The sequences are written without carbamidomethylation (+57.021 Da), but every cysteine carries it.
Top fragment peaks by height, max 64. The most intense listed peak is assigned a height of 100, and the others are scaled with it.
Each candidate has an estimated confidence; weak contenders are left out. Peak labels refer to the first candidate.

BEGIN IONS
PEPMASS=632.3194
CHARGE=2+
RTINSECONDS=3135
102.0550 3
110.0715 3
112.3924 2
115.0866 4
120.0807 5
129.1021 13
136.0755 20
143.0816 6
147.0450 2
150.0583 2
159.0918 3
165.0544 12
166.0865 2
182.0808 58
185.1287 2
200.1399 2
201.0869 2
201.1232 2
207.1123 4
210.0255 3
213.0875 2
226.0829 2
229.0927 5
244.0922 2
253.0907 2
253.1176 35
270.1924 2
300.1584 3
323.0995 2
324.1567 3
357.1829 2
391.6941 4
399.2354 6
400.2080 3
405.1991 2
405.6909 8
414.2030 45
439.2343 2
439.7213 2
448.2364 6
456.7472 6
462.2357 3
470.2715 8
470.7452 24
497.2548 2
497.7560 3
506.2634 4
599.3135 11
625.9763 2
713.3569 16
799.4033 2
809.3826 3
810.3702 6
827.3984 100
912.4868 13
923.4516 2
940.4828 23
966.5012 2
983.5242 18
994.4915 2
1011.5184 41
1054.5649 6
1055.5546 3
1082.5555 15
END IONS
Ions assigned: 182.08 y1 +Y, 253.12 y2 +A, 324.16 y3 +A, 270.19 b2 +RL, 399.24 b3 +E, 470.27 b4 +A, 599.31 b5 +E, 300.16 b5++, 713.36 b6 +N, 357.18 b6++, 827.40 b7 +N, 414.20 b7++, 940.48 b8 +L, 470.75 b8++, 1011.52 b9 +A, 506.26 b9++, 1082.56 b10 +A, 809.38 b7-H2O, 810.37 b7-NH3, 405.20 b7-H2O++, 405.69 b7-NH3++, 923.45 b8-NH3, 462.24 b8-NH3++, 994.49 b9-NH3, 497.25 b9-H2O++, 799.40 a7, 912.49 a8, 983.52 a9, 1054.56 a10, 115.09 internal AA-CO, 143.08 internal AA, 185.13 internal LA, 201.09 internal EA, 226.08 internal EN-H2O, 229.09 internal NN, 244.09 internal EN, 102.06 Imm-E, 136.08 Imm-Y
Peptide: RLEAENNLAAY (prob. 99%)
Modified residues: none
Chemical formula: C54H86N16O19
Calculated monoisotopic mass: 1262.6255 Da
Mass error: -1.0 ppm
Share of listed intensity explained: 85%
From protein: Glial fibrillary acidic protein (GFAP, P14136)
Taxon: Homo sapiens
Measured neutral mass: 1262.624 Da
Stretches of unproven order: R1-L2

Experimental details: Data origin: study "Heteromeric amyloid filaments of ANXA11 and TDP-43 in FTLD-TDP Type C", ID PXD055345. Biological source: Homo sapiens. Experimental condition: material: prefrontal cortex, sarkosyl-insoluble filament extract; clinical group: FTLD-TDP type C; extract: sarkosyl-insoluble, chymotrypsin digest; fraction: 1. Protease: chymotrypsin. Acquired on Q Exactive Plus with HCD.